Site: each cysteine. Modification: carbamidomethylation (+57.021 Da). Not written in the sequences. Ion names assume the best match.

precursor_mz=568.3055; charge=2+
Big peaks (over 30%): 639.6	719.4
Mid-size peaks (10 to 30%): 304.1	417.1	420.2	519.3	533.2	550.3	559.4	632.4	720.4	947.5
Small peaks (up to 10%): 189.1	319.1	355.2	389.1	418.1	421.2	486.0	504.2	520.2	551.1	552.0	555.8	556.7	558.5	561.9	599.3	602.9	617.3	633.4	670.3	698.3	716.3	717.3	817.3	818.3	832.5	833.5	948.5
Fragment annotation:
mz,ion
319.1,y3
420.2,y4
519.3,y5
632.4,y6
719.4,y7
832.5,y8
947.5,y9
189.1,b2
304.1,b3
417.1,b4
504.2,b5
617.3,b6
716.3,b7
817.3,b8
599.3,b6-H2O
698.3,b7-H2O
389.1,a4
559.4,precursor-H2O 2+
418.1,b4 isotope
421.2,y4 isotope
520.2,y5 isotope
633.4,y6 isotope
717.3,b7 isotope
720.4,y7 isotope
818.3,b8 isotope
833.5,y8 isotope
948.5,y9 isotope
Candidates:
1. GMDISIVTTAK, confident, 99%
Calculated monoisotopic mass: 1134.5955 Da | Mass error: +0.9 ppm | Bond coverage: 7 of 10 | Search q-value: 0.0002 | Species: Chlamydomonas reinhardtii | Measured neutral mass: 1134.596 Da | Order not shown by the fragments: G1-M2, T9-K11

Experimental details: The biological material was derived from Chlamydomonas reinhardtii. Recorded for this sample: run type: fraction series; strain: UTEX 2337 (cell wall-less); material: whole cells; extract: nuclear extract (CelLytic PN kit); method: size exclusion fractionation (BioSep-SEC-s4000), Orbitrap Fusion; fraction: 14. Peptides were produced with trypsin as the protease. Low-resolution MS/MS; allow 0.5 m/z on fragment masses.